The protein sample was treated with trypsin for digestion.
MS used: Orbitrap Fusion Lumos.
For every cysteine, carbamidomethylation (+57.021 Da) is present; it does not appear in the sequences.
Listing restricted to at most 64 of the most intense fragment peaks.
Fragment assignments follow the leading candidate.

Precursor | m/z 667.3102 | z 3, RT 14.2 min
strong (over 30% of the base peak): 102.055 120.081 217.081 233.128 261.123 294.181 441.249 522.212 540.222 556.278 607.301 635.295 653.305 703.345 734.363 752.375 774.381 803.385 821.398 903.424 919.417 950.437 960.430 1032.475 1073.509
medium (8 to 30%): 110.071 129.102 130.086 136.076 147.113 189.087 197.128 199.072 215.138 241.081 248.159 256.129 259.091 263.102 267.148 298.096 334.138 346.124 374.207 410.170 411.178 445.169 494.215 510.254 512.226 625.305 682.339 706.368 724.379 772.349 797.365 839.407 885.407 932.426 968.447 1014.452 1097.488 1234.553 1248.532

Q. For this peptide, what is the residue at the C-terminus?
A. Residue: lysine (K).

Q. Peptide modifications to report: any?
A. None to report.

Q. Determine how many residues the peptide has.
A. Residues: 16.

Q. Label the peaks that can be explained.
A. y1 +K at 147.113 | y2 +F at 294.181 | y3 +F at 441.249 | y4 +D at 556.278 | y5 +F at 703.345 | y6 +A at 774.381 | y7 +E at 903.424 | y10 +SEE at 1248.532 | b4 at 540.222 | b5 +L at 653.305 | b6 +V at 752.375 | b7 +S at 839.407 | b8 +E at 968.447 | b9 +E at 1097.488 | y1-H2O at 129.102 | y1-NH3 at 130.086 | y7-H2O at 885.407 | y8-H2O at 1014.452 | b4-H2O at 522.212 | b5-H2O at 635.295 | b6-H2O at 734.363 | b7-H2O at 821.398 | b8-H2O at 950.437 | a1 at 102.055 | a2 at 215.138 | a4 at 512.226 | a6 at 724.379 | internal SE-CO at 189.087 | internal SE-H2O at 199.072 | internal SE at 217.081 | internal EE-H2O at 241.081 | internal EE at 259.091 | internal FD at 263.102 | internal CH at 298.096 | internal AFD at 334.138 | internal SEE at 346.124 | internal FDF at 410.170 | internal LCH at 411.178 | H immonium at 110.071 | F immonium at 120.081

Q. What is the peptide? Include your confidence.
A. ELCHLVSEEEAFDFFK, high

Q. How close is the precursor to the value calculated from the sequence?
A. Theory gives m/z 667.3084; the error is then +2.7 ppm.

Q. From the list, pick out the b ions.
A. b4, b5, b6, b7, b8 and b9.

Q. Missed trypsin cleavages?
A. None.

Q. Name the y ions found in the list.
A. y1, y2, y3, y4, y5, y6, y7 and y10.